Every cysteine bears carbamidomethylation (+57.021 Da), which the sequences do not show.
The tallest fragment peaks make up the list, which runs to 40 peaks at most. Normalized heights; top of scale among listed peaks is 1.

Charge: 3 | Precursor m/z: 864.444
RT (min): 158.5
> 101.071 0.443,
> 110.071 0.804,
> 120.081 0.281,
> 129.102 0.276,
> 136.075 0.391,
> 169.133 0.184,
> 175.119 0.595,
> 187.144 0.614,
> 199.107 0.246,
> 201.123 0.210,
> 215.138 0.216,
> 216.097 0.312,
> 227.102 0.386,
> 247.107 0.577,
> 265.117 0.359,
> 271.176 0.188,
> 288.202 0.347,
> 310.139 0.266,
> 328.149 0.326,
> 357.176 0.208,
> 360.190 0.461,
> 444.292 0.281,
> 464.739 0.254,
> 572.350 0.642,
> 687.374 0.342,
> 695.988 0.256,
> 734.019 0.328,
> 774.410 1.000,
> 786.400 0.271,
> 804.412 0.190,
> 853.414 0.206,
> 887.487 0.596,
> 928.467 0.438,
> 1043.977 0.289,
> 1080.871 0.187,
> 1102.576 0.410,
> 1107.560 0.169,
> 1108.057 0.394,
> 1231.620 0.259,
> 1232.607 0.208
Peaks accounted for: y1+ (175.12), y2+ (288.20), y4+ (444.29), y5+ (572.35), y6+ (687.37), y7+ (774.41), y8+ (887.49), y10+ (1102.58), y11+ (1231.62), y20++ (1107.56), b2+ (265.12), b7+ (804.41), y2-NH3+ (271.18), b2-H2O+ (247.11), b3-H2O+ (360.19), b7-H2O+ (786.40), internal TI-CO (187.14), internal PE-CO (199.11), internal TV (201.12), internal TI (215.14), internal SQ (216.10), internal PE (227.10), internal PET-H2O (310.14), internal PET (328.15), internal LQD (357.18), Q immonium (101.07), Y immonium (136.08), y20++ isotope (1108.06)
Assignment: YTIPETVLQDSLESQLSDQGVLR
Match confidence: very high, 99%
Alternative assignments: none
Modified residues: none | Chemical formula: C112H183N29O41 | Calculated monoisotopic mass: 2590.3126 Da | Explained intensity: 74% | Backbone bonds with an ion: 12 of 22 | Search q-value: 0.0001 | Protein: Bm6045, isoform b (Bm6591, A0A1P6C8F6) | Position in protein: 109-131 | Neutral mass: 2590.310 Da | Residues whose order the peaks leave open: Y1-T2, P4-V7, L8-L12, S14-Q15, G20-V21

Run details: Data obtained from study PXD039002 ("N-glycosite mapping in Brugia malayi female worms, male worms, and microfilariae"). Sample species: Brugia malayi. Protein digestion was performed with trypsin. Measurements were performed with Q Exactive as the instrument.